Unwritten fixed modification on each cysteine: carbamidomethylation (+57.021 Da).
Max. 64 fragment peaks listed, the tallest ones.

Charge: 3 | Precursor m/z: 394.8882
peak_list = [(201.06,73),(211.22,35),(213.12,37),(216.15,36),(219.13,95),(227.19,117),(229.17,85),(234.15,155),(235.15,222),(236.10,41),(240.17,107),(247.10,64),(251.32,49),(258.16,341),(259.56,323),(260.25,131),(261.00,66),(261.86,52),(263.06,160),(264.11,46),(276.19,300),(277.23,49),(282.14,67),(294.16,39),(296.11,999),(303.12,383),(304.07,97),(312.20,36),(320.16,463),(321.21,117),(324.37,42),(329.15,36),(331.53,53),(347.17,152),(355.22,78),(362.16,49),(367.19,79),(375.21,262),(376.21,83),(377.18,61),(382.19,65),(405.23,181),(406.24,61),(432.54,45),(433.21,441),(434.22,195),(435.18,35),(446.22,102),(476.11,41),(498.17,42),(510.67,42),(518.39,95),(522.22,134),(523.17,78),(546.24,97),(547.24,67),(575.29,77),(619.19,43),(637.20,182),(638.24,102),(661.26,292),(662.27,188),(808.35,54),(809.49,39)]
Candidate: YRLIDFVEK
Match confidence: high, 99%
Other contenders: none
PTMs: none; Elemental formula: C56H87N13O15; Bond coverage: 6 of 8; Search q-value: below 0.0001; Organism: Bacillus subtilis; Order not fixed by the main ion series: Y1-R2, E8-K9
Fragment ions:
ion	m/z
y2	276.19
y3	375.21
y4	522.22
y5	637.20
b2	320.16
b3	433.21
b4	546.24
b5	661.26
b6	808.35
b2-17	303.12
a3	405.23
y3 isotope	376.21

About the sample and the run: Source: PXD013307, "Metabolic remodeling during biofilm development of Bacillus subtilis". The sample was sourced from Bacillus subtilis subsp. subtilis NCIB 3610 = ATCC 6051 = DSM 10. Sample details: strain: NCIB 3610; material: pellicle biofilm cells; time: 28 h. The digest was prepared with trypsin. MS/MS fragmentation: HCD. Fragment masses are of low resolution, good to about 0.5 m/z.